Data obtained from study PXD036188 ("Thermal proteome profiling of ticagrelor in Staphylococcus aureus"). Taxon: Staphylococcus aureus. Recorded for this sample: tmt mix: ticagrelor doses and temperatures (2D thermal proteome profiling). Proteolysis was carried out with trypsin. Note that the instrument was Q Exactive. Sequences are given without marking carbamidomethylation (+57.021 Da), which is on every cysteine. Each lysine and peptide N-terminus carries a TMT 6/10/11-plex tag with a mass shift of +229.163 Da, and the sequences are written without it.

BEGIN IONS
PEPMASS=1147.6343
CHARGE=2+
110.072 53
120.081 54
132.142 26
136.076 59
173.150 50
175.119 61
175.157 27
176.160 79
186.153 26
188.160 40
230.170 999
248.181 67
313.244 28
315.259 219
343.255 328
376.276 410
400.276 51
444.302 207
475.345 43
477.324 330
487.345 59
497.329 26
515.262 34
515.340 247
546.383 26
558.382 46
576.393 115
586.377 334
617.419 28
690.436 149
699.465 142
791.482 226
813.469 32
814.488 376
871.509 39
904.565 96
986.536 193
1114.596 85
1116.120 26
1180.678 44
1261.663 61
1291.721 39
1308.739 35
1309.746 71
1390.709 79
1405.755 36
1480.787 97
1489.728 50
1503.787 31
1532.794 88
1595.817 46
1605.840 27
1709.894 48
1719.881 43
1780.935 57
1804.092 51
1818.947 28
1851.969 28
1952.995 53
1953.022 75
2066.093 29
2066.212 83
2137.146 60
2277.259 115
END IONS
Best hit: ITAALDGDQFEITNVTK
Confidence: 99%
Runners-up: n/a
Mods: only the fixed ones
Molecular formula: C96[13C]8H170N22[15N]2O33
Theoretical neutral mass: 2293.2571 Da
Mass error: -1.3 ppm
Intensity explained: 76%
Cleavages seen: 16 of 16
From protein: DNA topoisomerase 1 (topA, Q99UM1)
Position in protein: 227-243
Organism: Staphylococcus aureus
Order not shown by the fragments: none
Fragment assignments: tag ion (230.17), y1 (376.28), b6 (814.49), b4 (586.38), y2 (477.32), b1 (343.26), b3 (515.34), y5 (791.48), a1 (315.26), b2 (444.30), b8 (986.54), y4 (690.44), b5 (699.47), y3 (576.39), y11 (1480.79), y6 (904.57), b9 (1114.60), b11 (1390.71), b10 (1261.66), a3 (487.35), immonium F (120.08), y3-H2O (558.38), y12 (1595.82), y8 (1180.68), b7 (871.51), y9-NH3 (1291.72), y10-H2O (1405.76), y9 (1308.74), b12 (1503.79), b3-H2O (497.33)